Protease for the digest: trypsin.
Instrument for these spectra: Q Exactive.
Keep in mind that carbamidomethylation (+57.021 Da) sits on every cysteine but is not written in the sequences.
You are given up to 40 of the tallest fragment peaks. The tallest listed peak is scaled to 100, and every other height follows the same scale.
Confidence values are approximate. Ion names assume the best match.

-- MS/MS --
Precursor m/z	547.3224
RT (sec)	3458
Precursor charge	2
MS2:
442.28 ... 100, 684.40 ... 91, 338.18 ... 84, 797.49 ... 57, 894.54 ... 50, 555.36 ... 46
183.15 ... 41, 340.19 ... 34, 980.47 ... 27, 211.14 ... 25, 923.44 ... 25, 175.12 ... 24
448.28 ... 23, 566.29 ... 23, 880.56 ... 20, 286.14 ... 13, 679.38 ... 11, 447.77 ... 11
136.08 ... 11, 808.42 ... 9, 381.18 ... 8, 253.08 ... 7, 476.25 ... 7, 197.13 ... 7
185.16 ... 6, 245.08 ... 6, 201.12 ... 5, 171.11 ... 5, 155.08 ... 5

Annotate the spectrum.
175.12 y1; 442.28 y4; 555.36 y5; 684.40 y6; 797.49 y7; 894.54 y8; 447.77 y8^2; 171.11 internal-VA; 183.15 internal-PL-CO; 197.13 internal-PV; 211.14 internal-PL; 340.19 internal-PLE

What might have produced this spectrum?
1) AGAPLEIPVAR: 99%

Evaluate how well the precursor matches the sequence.
m/z (calc) = 547.3218; error = +1.0 ppm.

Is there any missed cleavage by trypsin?
No, none.